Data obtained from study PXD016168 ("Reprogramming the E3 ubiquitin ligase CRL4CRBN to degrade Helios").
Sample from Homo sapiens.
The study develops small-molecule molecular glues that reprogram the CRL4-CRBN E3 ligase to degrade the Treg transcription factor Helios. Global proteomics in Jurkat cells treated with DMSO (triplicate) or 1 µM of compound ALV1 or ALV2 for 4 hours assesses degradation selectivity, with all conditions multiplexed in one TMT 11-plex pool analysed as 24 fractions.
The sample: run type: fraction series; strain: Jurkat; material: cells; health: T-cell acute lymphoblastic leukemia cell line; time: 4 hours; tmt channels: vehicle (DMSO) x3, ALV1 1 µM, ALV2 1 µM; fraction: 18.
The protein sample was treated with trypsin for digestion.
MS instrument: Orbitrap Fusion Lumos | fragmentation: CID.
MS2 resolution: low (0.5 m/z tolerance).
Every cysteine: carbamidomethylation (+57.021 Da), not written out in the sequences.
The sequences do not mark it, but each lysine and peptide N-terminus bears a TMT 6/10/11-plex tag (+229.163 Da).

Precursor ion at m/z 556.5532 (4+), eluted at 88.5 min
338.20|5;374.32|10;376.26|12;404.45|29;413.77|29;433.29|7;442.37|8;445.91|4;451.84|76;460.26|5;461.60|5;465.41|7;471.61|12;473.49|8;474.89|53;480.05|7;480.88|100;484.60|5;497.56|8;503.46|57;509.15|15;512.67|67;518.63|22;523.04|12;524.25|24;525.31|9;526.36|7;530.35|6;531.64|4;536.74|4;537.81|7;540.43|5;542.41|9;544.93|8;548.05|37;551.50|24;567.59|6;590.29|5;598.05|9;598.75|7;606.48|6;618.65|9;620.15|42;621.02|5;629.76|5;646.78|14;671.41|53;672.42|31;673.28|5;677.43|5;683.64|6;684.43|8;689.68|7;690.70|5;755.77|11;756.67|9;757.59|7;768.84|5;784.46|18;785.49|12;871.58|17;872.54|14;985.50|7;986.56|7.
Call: CKPISGHNSLFWYR (99%)
PTMs: only the fixed ones
Elemental formula: C97[13C]8H157N25[15N]2O24S
Calculated mass: 2222.1825 Da
Mass error: +0.6 ppm
Intensity explained: 43%
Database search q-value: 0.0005
Protein match: T cell receptor beta variable 12-3 (TRBV12-3, P01733)
Position in protein: 42-55
Neutral mass: 2222.184 Da
Residues whose order the peaks leave open: C1-K2, P3-S5, Y13-R14
What each peak is:
338.20  y2
524.25  y3
671.41  y4
784.46  y5
871.58  y6
985.50  y7
590.29  y9 2+
374.32  b2 2+
523.04  b5 2+
551.50  b6 2+
620.15  b7 2+
451.84  b8 3+
480.88  b9 3+
518.63  b10 3+
413.77  b7 3+ or b3-H2O 2+
525.31  y3 iso1